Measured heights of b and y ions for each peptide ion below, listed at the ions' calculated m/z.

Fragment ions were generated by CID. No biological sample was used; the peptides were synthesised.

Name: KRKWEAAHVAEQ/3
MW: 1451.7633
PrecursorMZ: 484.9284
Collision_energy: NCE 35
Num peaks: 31
143.105 1 b2 2+
147.076 8 y1
207.153 1 b3 2+
276.119 4 y2
285.203 1 b2
292.145 1 y5 2+
300.192 1 b4 2+
347.156 3 y3
364.714 4 b5 2+
400.232 2 b6 2+
413.298 1 b3
446.225 3 y4
504.280 23 b8 2+
520.743 1 y9 2+
553.815 23 b9 2+
583.283 1 y5
584.791 1 y10 2+
589.333 52 b10 2+
599.378 1 b4
653.854 100 b11 2+
654.321 67 y6
662.841 3 y11 2+
725.358 1 y7
728.420 1 b5
799.457 1 b6
854.400 1 y8
870.494 1 b7
1007.553 1 b8
1106.622 1 b9
1168.575 1 y10
1177.659 1 b10

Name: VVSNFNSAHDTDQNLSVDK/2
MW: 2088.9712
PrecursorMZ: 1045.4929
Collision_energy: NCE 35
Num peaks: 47
361.208 8 y3
400.219 2 b4
448.240 33 y4
510.254 1 y9 2+
536.246 1 b10 2+
547.287 6 b5
561.324 10 y5
567.767 1 y10 2+
636.297 1 y11 2+
644.284 2 b12 2+
661.330 7 b6
671.815 3 y12 2+
675.367 17 y6
708.313 5 b13 2+
715.331 3 y13 2+
748.362 5 b7
765.334 9 b14 2+
772.353 11 y14 2+
803.426 63 y7
819.400 8 b8
821.876 15 b15 2+
845.887 19 y15 2+
865.392 6 b16 2+
902.908 21 y16 2+
918.453 20 y8
956.458 36 b9
972.440 11 b18 2+
995.959 14 y18 2+
1019.500 67 y9
1071.485 41 b10
1134.527 71 y10
1172.533 15 b11
1271.586 100 y11
1287.560 97 b12
1342.623 41 y12
1415.619 25 b13
1429.655 48 y13
1529.661 18 b14
1543.698 31 y14
1642.746 49 b15
1690.767 4 y15
1729.778 16 b16
1804.810 3 y16
1828.846 16 b17
1891.842 2 y17
1943.873 13 b18
1990.910 1 y18

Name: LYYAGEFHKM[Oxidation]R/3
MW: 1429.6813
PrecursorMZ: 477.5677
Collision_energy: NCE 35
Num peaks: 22
175.119 1 y1
277.155 10 b2
294.158 1 y4 2+
322.154 1 y2
367.692 1 y5 2+
432.213 1 y6 2+
440.218 3 b3
450.249 1 y3
460.724 8 y7 2+
491.227 1 b8 2+
496.243 6 y8 2+
511.255 1 b4
555.274 1 b9 2+
568.277 1 b5
577.774 100 y9 2+
587.308 1 y4
659.306 10 y10 2+
697.319 1 b6
734.377 1 y5
844.388 1 b7
981.446 1 b8
991.478 1 y8

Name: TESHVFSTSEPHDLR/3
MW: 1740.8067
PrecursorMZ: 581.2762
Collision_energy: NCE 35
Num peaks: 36
175.119 3 y1
228.098 1 b4 2+
231.098 7 b2
270.648 4 y4 2+
288.203 100 y2
318.130 3 b3
319.174 60 y5 2+
351.166 2 b6 2+
403.230 13 y3
427.212 12 y7 2+
445.206 1 b8 2+
455.188 7 b4
477.736 5 y8 2+
521.252 13 y9 2+
540.289 19 y4
553.243 9 b10 2+
554.257 28 b5
594.786 20 y10 2+
637.342 86 y5
644.320 30 y11 2+
670.299 4 b12 2+
701.325 15 b6
712.849 18 y12 2+
727.813 86 b13 2+
756.365 49 y13 2+
766.384 8 y6
788.357 6 b7
853.416 13 y7
889.405 7 b8
954.464 3 y8
976.437 4 b9
1041.496 2 y9
1105.480 21 b10
1188.564 5 y10
1202.532 1 b11
1287.633 3 y11

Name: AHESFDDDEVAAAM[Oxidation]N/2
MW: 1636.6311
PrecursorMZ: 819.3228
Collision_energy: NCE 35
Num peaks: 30
280.096 18 y2
338.146 1 b3
351.133 30 y3
422.170 21 y4
425.178 1 b4
459.167 1 b8 2+
493.208 39 y5
572.246 4 b5
573.223 1 b10 2+
592.276 14 y6
608.741 2 b11 2+
644.260 6 b12 2+
679.778 18 b13 2+
687.273 12 b6
721.319 8 y7
753.296 75 b14 2+
802.300 16 b7
836.345 1 y8
917.327 8 b8
951.372 3 y9
1046.370 22 b9
1066.399 4 y10
1145.438 100 b10
1213.468 2 y11
1216.475 73 b11
1287.512 88 b12
1300.500 1 y12
1358.550 49 b13
1429.542 1 y13
1505.585 1 b14

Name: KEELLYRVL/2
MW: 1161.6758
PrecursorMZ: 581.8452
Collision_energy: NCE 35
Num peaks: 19
231.170 2 y2
258.145 10 b2
307.181 1 b5 2+
332.213 1 y5 2+
387.187 22 b3
387.271 22 y3
453.276 4 y7 2+
466.764 29 b7 2+
500.271 11 b4
516.298 100 b8 2+
550.335 95 y4
613.356 16 b5
663.419 40 y5
776.419 43 b6
776.503 43 y6
905.545 68 y7
932.520 4 b7
1031.588 6 b8
1034.588 78 y8

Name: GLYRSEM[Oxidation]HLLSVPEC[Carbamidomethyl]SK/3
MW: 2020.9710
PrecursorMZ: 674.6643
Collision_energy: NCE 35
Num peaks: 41
234.145 1 y2
262.113 1 y4 2+
289.158 1 b5 2+
310.639 1 y5 2+
334.176 1 b3
360.173 1 y6 2+
394.175 5 y3
403.689 1 y7 2+
427.197 1 b7 2+
460.231 1 y8 2+
490.277 1 b4
495.727 46 b8 2+
516.773 1 y9 2+
523.218 1 y4
552.269 100 b9 2+
577.309 14 b5
585.303 4 y10 2+
608.811 69 b10 2+
620.271 67 y5
652.327 23 b11 2+
658.820 10 y11 2+
701.861 8 b12 2+
706.352 10 b6
719.339 13 y6
723.342 1 y12 2+
766.858 1 y13 2+
806.371 54 y7
814.909 3 b14 2+
844.908 1 y14 2+
853.387 8 b7
894.924 2 b15 2+
919.455 64 y8
926.440 3 y15 2+
938.440 2 b16 2+
990.446 11 b8
1032.539 8 y9
1103.530 2 b9
1169.598 1 y10
1216.614 1 b10
1303.646 1 b11
1402.715 2 b12

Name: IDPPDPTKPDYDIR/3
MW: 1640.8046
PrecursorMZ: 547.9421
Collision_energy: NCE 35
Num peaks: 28
175.119 1 y1
202.119 1 y3 2+
229.118 10 b2
288.203 10 y2
326.171 1 b3
341.164 1 y5 2+
389.690 1 y6 2+
423.224 1 b4
432.727 1 b8 2+
481.253 1 b9 2+
504.261 1 y8 2+
538.251 5 b5
538.767 5 b10 2+
552.788 1 y9 2+
566.293 1 y4
610.301 1 y10 2+
620.298 1 b11 2+
635.304 1 b6
658.828 12 y11 2+
677.812 9 b12 2+
707.354 100 y12 2+
734.354 1 b13 2+
736.351 1 b7
764.868 6 y13 2+
778.373 2 y6
864.446 1 b8
906.468 1 y7
1007.516 1 y8

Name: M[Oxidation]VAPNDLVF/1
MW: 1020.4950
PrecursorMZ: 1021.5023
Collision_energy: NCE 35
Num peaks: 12
318.148 2 b3
378.239 1 y3
415.201 1 b4
493.266 2 y4
529.244 3 b5
607.309 1 y5
644.271 9 b6
704.361 100 y6
757.355 44 b7
775.398 52 y7
856.423 93 b8
874.467 2 y8

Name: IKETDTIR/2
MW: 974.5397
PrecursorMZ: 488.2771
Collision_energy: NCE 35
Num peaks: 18
175.119 2 y1
242.186 14 b2
288.203 1 y2
294.155 1 b5 2+
303.166 1 y5 2+
367.688 1 y6 2+
371.229 9 b3
389.251 14 y3
401.221 1 b7 2+
431.735 40 y7 2+
472.277 1 b4
504.278 4 y4
587.304 11 b5
605.325 21 y5
688.351 1 b6
734.368 100 y6
801.435 2 b7
862.463 2 y7

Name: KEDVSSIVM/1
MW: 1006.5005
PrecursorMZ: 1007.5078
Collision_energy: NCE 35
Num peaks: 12
362.211 1 y3
373.172 3 b3
449.243 1 y4
472.240 10 b4
536.275 1 y5
559.272 7 b5
635.343 1 y6
646.304 7 b6
750.370 1 y7
759.388 84 b7
858.457 100 b8
879.413 1 y8

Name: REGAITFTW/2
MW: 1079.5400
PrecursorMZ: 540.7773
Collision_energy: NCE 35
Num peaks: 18
205.097 38 y1
264.150 1 b5 2+
286.151 1 b2
306.145 47 y2
343.172 1 b3
388.208 3 b7 2+
414.210 4 b4
438.732 30 b8 2+
453.213 13 y3
527.294 31 b5
554.261 15 y4
628.341 21 b6
667.345 3 y5
738.382 1 y6
775.410 55 b7
795.404 1 y7
876.457 100 b8
924.446 1 y8

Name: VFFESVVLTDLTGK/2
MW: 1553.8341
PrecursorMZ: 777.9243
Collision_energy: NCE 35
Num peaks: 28
247.144 5 b2
305.182 26 y3
374.216 2 y7 2+
394.213 7 b3
418.266 11 y4
473.284 22 y9 2+
516.800 4 y10 2+
523.255 11 b4
533.293 35 y5
581.322 2 y11 2+
610.287 23 b5
634.341 57 y6
654.856 75 y12 2+
709.356 63 b6
728.390 11 y13 2+
747.425 72 y7
808.424 31 b7
846.493 100 y8
921.508 41 b8
945.562 49 y9
1022.556 22 b9
1032.594 37 y10
1137.583 7 b10
1161.636 28 y11
1250.667 31 b11
1308.705 31 y12
1351.714 28 b12
1408.736 6 b13